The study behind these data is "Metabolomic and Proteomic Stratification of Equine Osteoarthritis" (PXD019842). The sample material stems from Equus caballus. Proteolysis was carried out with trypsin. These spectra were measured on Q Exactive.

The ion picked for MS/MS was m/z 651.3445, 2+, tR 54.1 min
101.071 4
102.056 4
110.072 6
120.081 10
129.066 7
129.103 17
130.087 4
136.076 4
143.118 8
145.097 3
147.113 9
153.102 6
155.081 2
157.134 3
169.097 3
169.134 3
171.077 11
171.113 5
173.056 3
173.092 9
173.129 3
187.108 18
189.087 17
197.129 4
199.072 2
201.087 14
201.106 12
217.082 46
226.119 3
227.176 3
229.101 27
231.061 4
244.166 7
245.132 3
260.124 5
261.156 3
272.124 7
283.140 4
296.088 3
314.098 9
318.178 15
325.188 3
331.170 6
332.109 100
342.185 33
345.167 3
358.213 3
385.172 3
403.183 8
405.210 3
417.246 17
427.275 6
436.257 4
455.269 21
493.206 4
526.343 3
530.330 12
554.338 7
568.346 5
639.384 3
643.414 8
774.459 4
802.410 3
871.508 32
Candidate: TDDVPMILVGNK, probability 99%
PTMs: none
Molecular formula: C56H96N14O19S
Precursor error: +3.7 ppm
Share of listed intensity explained: 67%
Bonds covered: 10 of 11
Protein: small monomeric GTPase (RAP1B, A0A5F5PF18)
Location: 106-117
Taxon: Equus caballus
Measured neutral mass: 1300.674 Da
Specificity: one end was not made by the enzyme
Identified fragments: 129.103 = y1-H2O; 130.087 = y1-NH3; 147.113 = y1; 169.134 = int. VP-CO; 189.087 = a2; 197.129 = int. VP; 199.072 = b2-H2O; 201.106 = int. PM-CO; 217.082 = b2; 227.176 = int. IL; 229.101 = int. PM; 231.061 = int. DD; 245.132 = int. MI; 261.156 = y2; 314.098 = b3-H2O; 318.178 = y3; 332.109 = b3; 342.185 = int. PMI; 358.213 = int. MIL; 417.246 = y4; 436.257 = y8^2; 455.269 = int. PMIL; 530.330 = y5; 554.338 = int. PMILV; 643.414 = y6; 774.459 = y7; 871.508 = y8